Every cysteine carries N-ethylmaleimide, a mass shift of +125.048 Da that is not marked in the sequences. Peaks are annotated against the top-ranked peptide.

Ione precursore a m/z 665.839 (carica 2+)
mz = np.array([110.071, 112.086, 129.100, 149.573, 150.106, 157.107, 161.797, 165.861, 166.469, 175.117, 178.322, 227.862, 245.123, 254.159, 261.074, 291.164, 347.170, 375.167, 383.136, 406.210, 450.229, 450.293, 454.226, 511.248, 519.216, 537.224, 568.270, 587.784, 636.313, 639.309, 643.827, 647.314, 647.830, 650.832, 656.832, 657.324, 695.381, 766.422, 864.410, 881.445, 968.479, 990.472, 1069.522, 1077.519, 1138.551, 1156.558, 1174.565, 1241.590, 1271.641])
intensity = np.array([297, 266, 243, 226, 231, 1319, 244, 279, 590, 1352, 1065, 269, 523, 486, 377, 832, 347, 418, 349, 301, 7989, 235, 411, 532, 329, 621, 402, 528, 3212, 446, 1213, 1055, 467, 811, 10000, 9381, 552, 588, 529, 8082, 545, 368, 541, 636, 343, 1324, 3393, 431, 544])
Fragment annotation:
imm. R-NH3	112.086
y1-H2O	157.107
y1	175.117
y2-NH3	245.123
b2	254.159
y4	450.229
y12++	587.784
precursor-H2O++	656.832
precursor-NH3++	657.324
b7	695.381
b8	766.422
b9-NH3	864.410
b9	881.445
b10	968.479
y10	990.472
b11	1069.522
y11	1077.519
b12-H2O	1138.551
b12	1156.558
y12	1174.565
Proposed peptide: RPSGPSLADSTSR
Certainty: 0.99
Modifications: none
Chemical formula: C53H91N19O21
Intensity explained: 74%
Bonds covered: 9 of 12
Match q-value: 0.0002
Measured neutral mass: 1329.663 Da
Order taken from the database: G4-L7

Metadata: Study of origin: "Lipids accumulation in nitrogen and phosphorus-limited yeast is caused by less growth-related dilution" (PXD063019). Species in the dataset: Yarrowia lipolytica and Rhodotorula toruloides. Sample conditions: strain: IFO0880; material: cells; method: label-free data-dependent acquisition, Orbitrap Fusion Lumos. Peptides were produced with trypsin as the protease. Ion dissociation was performed by HCD.